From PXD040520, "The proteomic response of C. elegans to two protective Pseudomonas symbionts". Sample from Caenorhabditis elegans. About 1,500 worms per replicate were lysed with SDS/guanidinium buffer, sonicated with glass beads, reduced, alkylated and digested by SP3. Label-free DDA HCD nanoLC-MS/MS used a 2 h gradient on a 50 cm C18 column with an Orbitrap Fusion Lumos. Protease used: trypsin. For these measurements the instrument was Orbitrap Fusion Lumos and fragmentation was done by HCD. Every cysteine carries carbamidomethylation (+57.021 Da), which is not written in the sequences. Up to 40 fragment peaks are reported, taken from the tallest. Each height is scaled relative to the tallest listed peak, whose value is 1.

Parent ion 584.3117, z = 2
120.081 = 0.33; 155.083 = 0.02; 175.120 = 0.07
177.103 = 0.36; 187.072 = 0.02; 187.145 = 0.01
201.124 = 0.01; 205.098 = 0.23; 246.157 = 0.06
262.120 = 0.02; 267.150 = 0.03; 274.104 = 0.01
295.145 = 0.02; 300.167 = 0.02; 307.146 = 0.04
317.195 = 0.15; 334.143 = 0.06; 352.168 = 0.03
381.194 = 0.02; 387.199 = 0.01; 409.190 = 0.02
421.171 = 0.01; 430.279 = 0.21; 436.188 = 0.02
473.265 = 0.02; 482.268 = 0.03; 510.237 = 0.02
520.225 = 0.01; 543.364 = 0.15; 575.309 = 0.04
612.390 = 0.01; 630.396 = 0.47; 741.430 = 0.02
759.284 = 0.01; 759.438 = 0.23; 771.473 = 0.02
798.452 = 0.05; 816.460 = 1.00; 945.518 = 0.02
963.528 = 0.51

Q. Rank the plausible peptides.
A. {"GFFGESLLAAR": 0.99}

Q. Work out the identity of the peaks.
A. 120.081 = Imm-F; 175.120 = y1+; 177.103 = a2+; 187.072 = GE internal; 201.124 = SL internal; 205.098 = b2+; 246.157 = y2+; 267.150 = FF-CO internal; 274.104 = GES internal; 295.145 = FF internal; 300.167 = y3-NH3+; 317.195 = y3+; 334.143 = FGE internal; 352.168 = b3+; 381.194 = a4+; 409.190 = b4+; 421.171 = FGES internal; 430.279 = y4+; 473.265 = y9-H2O++; 482.268 = y9++; 520.225 = b5-H2O+; 543.364 = y5+; 575.309 = prec-H2O++; 612.390 = y6-H2O+; 630.396 = y6+; 741.430 = y7-H2O+; 759.438 = y7+; 798.452 = y8-H2O+; 816.460 = y8+; 945.518 = y9-H2O+; 963.528 = y9+